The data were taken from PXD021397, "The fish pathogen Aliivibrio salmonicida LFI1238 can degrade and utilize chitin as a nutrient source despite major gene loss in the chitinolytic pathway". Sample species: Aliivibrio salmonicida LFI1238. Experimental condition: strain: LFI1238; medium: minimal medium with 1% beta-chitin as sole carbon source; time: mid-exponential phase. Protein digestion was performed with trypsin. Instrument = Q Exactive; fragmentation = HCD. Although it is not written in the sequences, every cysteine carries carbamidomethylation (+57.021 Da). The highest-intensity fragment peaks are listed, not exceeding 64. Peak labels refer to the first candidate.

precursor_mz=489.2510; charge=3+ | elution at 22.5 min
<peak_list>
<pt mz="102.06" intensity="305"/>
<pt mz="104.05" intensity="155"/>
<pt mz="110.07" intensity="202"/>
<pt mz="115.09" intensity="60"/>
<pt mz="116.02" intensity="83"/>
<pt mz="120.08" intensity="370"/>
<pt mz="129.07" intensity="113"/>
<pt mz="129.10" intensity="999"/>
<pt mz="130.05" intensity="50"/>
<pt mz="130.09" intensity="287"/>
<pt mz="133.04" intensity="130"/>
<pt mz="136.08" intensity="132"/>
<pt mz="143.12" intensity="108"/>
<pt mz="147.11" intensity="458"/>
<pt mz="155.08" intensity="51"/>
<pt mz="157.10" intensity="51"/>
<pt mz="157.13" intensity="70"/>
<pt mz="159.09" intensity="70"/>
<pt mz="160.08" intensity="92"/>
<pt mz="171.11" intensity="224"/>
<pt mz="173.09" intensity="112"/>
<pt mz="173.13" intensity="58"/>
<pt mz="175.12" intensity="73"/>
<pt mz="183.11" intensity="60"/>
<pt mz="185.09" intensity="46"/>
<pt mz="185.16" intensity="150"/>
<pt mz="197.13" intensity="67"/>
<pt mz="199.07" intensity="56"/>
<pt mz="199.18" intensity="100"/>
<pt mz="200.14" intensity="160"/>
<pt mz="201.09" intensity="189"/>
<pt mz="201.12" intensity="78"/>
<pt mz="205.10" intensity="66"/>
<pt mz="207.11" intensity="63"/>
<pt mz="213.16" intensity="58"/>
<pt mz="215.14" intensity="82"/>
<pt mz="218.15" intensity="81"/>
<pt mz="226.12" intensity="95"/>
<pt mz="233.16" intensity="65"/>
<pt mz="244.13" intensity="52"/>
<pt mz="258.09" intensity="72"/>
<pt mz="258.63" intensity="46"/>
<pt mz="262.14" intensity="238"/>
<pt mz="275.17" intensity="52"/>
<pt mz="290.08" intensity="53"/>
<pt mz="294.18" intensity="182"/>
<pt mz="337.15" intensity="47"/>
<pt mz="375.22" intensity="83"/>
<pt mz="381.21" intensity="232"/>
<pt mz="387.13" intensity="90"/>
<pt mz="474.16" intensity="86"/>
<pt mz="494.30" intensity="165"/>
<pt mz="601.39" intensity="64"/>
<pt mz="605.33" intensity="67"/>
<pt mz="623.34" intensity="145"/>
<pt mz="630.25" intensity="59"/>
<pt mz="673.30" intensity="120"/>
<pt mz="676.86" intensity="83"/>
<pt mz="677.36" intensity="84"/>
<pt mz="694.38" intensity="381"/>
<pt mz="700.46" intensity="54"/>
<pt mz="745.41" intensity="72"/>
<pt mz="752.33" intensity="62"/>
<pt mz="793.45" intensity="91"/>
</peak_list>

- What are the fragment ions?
  * 147.11 = y1
* 294.18 = y2
* 381.21 = y3
* 494.30 = y4
* 623.34 = y5
* 694.38 = y6
* 793.45 = y7
* 200.14 = b2
* 673.30 = b6
* 337.15 = b6++
* 129.10 = y1-H2O
* 130.09 = y1-NH3
* 605.33 = y5-H2O
* 183.11 = b2-NH3
* 387.13 = internal PCE
* 474.16 = internal SPCE
* 102.06 = immonium E
* 120.08 = immonium F
* 133.04 = immonium C(cam)

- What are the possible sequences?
  AKSPCEVAEISFK
Certainty: near certain

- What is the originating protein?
  Cyclic AMP receptor protein (crp, B6EML7), residues 89 to 101.

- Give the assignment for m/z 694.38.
  Ion y6 is the peak at m/z 694.38: the last 6 residues (AEISFK), charge 1+.